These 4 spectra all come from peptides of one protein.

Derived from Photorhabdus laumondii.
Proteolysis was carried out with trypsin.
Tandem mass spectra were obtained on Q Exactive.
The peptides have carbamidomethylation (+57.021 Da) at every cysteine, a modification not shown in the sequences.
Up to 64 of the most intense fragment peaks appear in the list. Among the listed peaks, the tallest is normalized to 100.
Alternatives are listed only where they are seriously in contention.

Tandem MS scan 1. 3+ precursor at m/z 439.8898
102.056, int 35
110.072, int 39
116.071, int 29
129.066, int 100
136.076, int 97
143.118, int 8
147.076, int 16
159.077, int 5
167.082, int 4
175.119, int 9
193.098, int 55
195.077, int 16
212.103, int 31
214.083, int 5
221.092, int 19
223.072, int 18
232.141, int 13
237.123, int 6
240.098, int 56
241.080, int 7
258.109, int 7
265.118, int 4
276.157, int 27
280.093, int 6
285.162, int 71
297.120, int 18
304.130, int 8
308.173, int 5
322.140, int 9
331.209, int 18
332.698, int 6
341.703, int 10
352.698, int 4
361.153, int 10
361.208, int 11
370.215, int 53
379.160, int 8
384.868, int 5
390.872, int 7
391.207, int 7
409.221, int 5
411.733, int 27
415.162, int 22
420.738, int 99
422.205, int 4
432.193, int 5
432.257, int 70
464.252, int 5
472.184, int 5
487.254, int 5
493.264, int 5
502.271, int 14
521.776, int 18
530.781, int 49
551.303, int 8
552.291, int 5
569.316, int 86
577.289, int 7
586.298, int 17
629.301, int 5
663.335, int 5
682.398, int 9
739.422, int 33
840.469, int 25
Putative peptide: EQGYTGIHTVGR (confidence 99%)
Peak labels:
- y(8)++, 420.74
- imm(Y), 136.08
- y(5)+, 569.32
- y(5)++, 285.16
- y(4)+, 432.26
- b(2)-H2O+, 240.10
- int. GY-CO, 193.10
- y(7)++, 370.22
- y(10)++, 530.78
- imm(H), 110.07
- a(1)+, 102.06
- y(7)+, 739.42
- y(8)-H2O++, 411.73
- y(5)-H2O++, 276.16
- y(8)+, 840.47
- int. GY, 221.09
- y(10)-H2O++, 521.78
- y(3)+, 331.21
- b(3)-H2O+, 297.12
- y(11)-NH3++, 586.30
- y(9)++, 502.27
- y(2)+, 232.14
- y(7)-H2O++, 361.21
- y(6)++, 341.70
- y(6)+, 682.40
- y(1)+, 175.12
- int. GYT, 322.14
- y(5)-H2O+, 551.30
- int. GYT-H2O, 304.13
- int. GYTG, 379.16
- b(2)-NH3+, 241.08
- b(2)+, 258.11
- y(6)-H2O++, 332.70
- int. YT-CO, 237.12
- int. TGIH, 409.22
- int. GIH, 308.17
- y(9)-H2O++, 493.26
- y(5)-NH3+, 552.29
- int. TG, 159.08
- int. YT, 265.12

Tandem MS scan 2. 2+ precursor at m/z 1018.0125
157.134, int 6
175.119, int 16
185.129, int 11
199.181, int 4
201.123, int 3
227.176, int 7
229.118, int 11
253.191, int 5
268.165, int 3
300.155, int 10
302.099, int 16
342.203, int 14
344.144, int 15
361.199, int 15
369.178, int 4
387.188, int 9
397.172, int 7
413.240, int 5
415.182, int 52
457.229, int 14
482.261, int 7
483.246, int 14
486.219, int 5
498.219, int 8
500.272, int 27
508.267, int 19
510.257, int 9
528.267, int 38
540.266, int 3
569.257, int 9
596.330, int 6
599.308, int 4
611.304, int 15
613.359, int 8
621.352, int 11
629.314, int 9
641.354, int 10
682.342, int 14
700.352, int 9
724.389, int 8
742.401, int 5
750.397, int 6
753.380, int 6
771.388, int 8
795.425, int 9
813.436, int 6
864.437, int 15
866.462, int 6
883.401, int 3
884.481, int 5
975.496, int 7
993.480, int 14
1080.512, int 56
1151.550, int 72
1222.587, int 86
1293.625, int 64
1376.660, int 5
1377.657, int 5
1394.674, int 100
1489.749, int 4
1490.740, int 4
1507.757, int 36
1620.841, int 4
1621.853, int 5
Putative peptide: LADDLLTAAASENELFWR (confidence 99%)
Peak labels:
- y(12)+, 1394.67
- y(10)+, 1222.59
- y(9)+, 1151.55
- y(11)+, 1293.63
- y(8)+, 1080.51
- b(4)+, 415.18
- b(5)+, 528.27
- y(13)+, 1507.76
- a(5)+, 500.27
- y(3)+, 508.27
- int. ADD, 302.10
- y(1)+, 175.12
- int. DDL, 344.14
- y(6)+, 864.44
- y(2)+, 361.20
- int. DDLL, 457.23
- y(7)+, 993.48
- int. DLL, 342.20
- y(4)+, 621.35
- b(2)+, 185.13
- int. DL, 229.12
- b(3)+, 300.16
- b(6)+, 641.35
- a(4)+, 387.19
- b(8)-H2O+, 795.43
- b(5)-H2O+, 510.26
- a(6)+, 613.36
- b(7)-H2O+, 724.39
- b(4)-H2O+, 397.17
- int. LL, 227.18
- b(9)-H2O+, 866.46
- b(8)+, 813.44
- y(5)+, 750.40
- a(2)+, 157.13
- b(7)+, 742.40
- y(12)-NH3+, 1377.66
- int. ENEL, 486.22
- b(9)+, 884.48
- y(12)-H2O+, 1376.66
- y(14)+ isotope, 1621.85
- int. LL-CO, 199.18
- y(13)-NH3+, 1490.74
- y(14)+, 1620.84
- y(13)-H2O+, 1489.75
- int. DL-CO, 201.12

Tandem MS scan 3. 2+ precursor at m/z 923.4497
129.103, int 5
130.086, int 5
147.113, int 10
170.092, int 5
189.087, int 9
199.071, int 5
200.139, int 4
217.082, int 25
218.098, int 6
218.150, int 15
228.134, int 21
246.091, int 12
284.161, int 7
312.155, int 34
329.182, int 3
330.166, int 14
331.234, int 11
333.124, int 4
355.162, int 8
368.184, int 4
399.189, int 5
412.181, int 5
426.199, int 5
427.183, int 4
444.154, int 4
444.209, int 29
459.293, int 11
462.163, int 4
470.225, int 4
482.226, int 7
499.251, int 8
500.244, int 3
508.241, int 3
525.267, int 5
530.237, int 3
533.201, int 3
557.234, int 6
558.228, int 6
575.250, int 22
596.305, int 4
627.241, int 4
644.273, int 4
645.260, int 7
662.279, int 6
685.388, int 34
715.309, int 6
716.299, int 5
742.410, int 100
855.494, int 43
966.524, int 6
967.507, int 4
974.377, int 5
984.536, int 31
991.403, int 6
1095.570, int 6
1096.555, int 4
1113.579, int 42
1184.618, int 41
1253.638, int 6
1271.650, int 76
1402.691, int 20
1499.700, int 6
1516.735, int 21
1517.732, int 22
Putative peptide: DTINMSAEELGPEQLAK (confidence 99%)
Peak labels:
- y(7)+, 742.41
- y(12)+, 1271.65
- y(8)+, 855.49
- y(10)+, 1113.58
- y(11)+, 1184.62
- y(6)+, 685.39
- b(3)-H2O+, 312.16
- y(9)+, 984.54
- b(4)+, 444.21
- b(2)+, 217.08
- y(14)+ isotope, 1517.73
- b(5)+, 575.25
- int. IN, 228.13
- y(14)+, 1516.74
- y(13)+, 1402.69
- y(2)+, 218.15
- b(3)+, 330.17
- int. NM, 246.09
- y(3)+, 331.23
- y(4)+, 459.29
- y(1)+, 147.11
- a(2)+, 189.09
- int. PEQ, 355.16
- b(6)-NH3+, 645.26
- y(9)-H2O+, 966.52
- int. NM-CO, 218.10
- b(5)-NH3+, 558.23
- y(12)-H2O+, 1253.64
- b(5)-H2O+, 557.23
- b(9)+, 991.40
- y(10)-H2O+, 1095.57
- b(6)+, 662.28
- b(7)-H2O+, 715.31
- y(14)-NH3+, 1499.70
- y(1)-H2O+, 129.10
- int. GPEQ, 412.18
- y(1)-NH3+, 130.09
- b(2)-H2O+, 199.07
- b(9)-NH3+, 974.38
- b(4)-H2O+, 426.20
- b(7)-NH3+, 716.30
- y(9)-NH3+, 967.51
- b(6)-H2O+, 644.27
- y(2)-H2O+, 200.14
- y(10)-NH3+, 1096.56
- b(4)-NH3+, 427.18
- int. NMS, 333.12
- int. TIN, 329.18

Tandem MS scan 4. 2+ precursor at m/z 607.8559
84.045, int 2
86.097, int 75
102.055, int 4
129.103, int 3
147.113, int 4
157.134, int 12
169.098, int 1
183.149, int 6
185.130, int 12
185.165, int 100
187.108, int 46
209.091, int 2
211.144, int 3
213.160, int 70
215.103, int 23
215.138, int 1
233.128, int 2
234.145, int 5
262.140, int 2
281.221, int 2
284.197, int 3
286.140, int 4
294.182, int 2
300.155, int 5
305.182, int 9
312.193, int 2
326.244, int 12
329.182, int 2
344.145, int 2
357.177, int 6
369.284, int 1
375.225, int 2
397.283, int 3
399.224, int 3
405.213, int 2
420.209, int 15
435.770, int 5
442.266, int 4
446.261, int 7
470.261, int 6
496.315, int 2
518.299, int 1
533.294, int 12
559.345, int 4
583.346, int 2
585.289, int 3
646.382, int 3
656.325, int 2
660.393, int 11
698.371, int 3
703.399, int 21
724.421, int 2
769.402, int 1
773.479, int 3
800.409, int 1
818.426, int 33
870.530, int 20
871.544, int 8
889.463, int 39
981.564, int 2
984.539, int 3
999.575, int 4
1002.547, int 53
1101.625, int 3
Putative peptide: LVLADGLIDASK (confidence 99%)
Peak labels:
- a(2)+, 185.17
- imm(L/I), 86.10
- b(2)+, 213.16
- y(10)+, 1002.55
- y(9)+, 889.46
- y(8)+, 818.43
- y(7)+, 703.40
- y(4)+, 420.21
- y(5)+, 533.29
- int. LA-CO, 157.13
- int. LA, 185.13
- b(3)+, 326.24
- y(3)+, 305.18
- int. LADG, 357.18
- int. LAD, 300.16
- y(2)+, 234.15
- y(1)+, 147.11
- int. DGL, 286.14
- int. VLAD, 399.22
- y(11)+, 1101.63
- int. VLA, 284.20
- b(4)+, 397.28
- y(10)-H2O+, 984.54
- y(1)-H2O+, 129.10
- y(6)+, 646.38
- b(10)+, 981.56
- y(8)-H2O+, 800.41
- a(4)+, 369.28
Probably co-isolated: DVEPITIALDK, 2+, precursor 607.34. Ions: b(2)+ 215.10, y(2)+ 262.14, b(3)+ 344.15, y(3)+ 375.23, y(4)+ 446.26, y(5)+ 559.35, y(6)+ 660.39, y(7)+ 773.48, y(8)+ 870.53, y(9)+ 999.58

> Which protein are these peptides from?
Peptidase B (pepB, Q7N231).

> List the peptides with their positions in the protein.
DTINMSAEELGPEQLAK (113-129), EQGYTGIHTVGR (155-166), LVLADGLIDASK (283-294), LADDLLTAAASENELFWR (328-345).

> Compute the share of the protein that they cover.
Coverage 14% (59/431 residues).